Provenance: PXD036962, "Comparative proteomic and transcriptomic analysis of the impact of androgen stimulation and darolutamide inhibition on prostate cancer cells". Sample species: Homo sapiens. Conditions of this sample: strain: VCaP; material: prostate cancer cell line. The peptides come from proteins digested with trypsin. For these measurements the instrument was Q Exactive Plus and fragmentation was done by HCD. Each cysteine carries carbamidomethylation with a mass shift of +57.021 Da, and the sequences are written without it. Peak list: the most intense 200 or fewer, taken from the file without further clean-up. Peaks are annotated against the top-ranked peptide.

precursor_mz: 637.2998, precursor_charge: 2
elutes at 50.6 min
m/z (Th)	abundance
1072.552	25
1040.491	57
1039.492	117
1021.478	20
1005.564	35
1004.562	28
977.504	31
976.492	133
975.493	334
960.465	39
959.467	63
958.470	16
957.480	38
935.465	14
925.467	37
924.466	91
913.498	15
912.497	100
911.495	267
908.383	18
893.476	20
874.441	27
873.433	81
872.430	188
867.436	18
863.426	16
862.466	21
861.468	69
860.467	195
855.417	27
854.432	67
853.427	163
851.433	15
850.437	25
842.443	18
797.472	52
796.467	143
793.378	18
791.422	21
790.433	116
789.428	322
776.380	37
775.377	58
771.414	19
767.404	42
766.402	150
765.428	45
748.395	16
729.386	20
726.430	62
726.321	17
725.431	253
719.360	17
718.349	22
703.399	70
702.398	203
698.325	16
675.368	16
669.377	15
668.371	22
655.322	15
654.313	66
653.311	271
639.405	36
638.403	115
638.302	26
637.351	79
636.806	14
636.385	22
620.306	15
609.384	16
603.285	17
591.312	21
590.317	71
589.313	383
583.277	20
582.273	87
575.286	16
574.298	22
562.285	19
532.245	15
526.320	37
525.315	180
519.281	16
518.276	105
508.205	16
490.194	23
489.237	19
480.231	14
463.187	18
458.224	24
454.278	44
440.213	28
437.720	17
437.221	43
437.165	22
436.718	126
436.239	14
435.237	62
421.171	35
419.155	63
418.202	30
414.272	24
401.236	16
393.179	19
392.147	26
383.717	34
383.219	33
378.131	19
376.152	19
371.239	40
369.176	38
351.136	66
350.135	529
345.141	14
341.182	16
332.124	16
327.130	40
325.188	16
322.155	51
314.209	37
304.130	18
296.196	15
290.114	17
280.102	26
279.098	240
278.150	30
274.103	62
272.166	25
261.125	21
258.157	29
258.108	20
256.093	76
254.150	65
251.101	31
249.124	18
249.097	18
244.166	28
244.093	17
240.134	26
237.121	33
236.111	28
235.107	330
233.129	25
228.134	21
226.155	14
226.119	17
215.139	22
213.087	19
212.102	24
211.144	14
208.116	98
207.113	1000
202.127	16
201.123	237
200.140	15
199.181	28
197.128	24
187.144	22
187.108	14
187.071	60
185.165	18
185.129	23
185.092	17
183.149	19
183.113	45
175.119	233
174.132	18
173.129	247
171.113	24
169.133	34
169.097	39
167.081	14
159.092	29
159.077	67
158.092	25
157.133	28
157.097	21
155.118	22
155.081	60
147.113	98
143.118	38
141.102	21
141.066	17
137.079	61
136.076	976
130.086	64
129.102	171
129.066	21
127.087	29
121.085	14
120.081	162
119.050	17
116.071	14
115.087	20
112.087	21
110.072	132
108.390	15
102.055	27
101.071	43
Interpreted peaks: 207.11 is a2 | 136.08 is Imm-Y | 350.14 is b3 | 589.31 is y5-CH4SO | 975.49 is y9-CH4SO | 235.11 is b2 | 789.43 is y7-CH4SO | 653.31 is y5 | 173.13 is SL-CO internal | 279.10 is YD internal | 201.12 is SL internal | 175.12 is y1 | 702.40 is y6-CH4SO | 860.47 is y8-CH4SO | 853.43 is y7 | 766.40 is y6 | 976.49 is y9-CH4SO 13C | 1039.49 is y9 | 790.43 is y7-CH4SO 13C | 518.28 is y4-CH4SO | 208.12 is a2 13C | 924.47 is y8 | 582.27 is y4 | 256.09 is DAS-H2O internal | 590.32 is y5-CH4SO 13C | 703.40 is y6-CH4SO 13C | 861.47 is y8-CH4SO 13C | 159.08 is AS internal | 854.43 is y7 13C | 351.14 is b3 13C | 654.31 is y5 13C | 274.10 is DAS internal | 435.24 is y3 | 137.08 is Imm-Y 13C | 187.07 is DA internal | 1040.49 is y9 13C | 322.16 is y2 | 183.11 is SL-H2O internal | 767.40 is y6 13C | 371.24 is y3-CH4SO | 925.47 is y8 13C | 421.17 is b4 | 251.10 is YD-CO internal | 977.50 is y9-CH4SO 13C2 | 258.16 is y2-CH4SO | 157.13 is LA-CO internal | 236.11 is b2 13C | 280.10 is YD internal 13C | 158.09 is y1-NH3 | 185.13 is LA internal | 490.19 is b5-H2O | 437.17 is YDAS internal | 862.47 is y8-CH4SO 13C2 | 261.13 is M[Oxidation]L internal | 112.09 is Imm-R-NH3 | 1021.48 is y9-H2O | 583.28 is y4 13C | 393.18 is a4 | 174.13 is SL-CO internal 13C | 141.07 is AS-H2O internal | 508.21 is b5 | 332.12 is b3-H2O | 519.28 is y4-CH4SO 13C | 202.13 is SL internal 13C | 655.32 is y5 13C2 | 436.24 is y3 13C
Plausible peptides: {"AYDASLAM[Oxidation]LM[Oxidation]R": "99%"}
Modifications: oxidation on M8 and oxidation on M10
Calculated monoisotopic mass: 1272.5842 Da
Precursor error: +0.6 ppm
Intensity explained: 61%
Bond coverage: 9 of 10
From protein: Translation initiation factor eIF2B subunit gamma (EIF2B3, Q9NR50)
Location: 123-133
Organism: Homo sapiens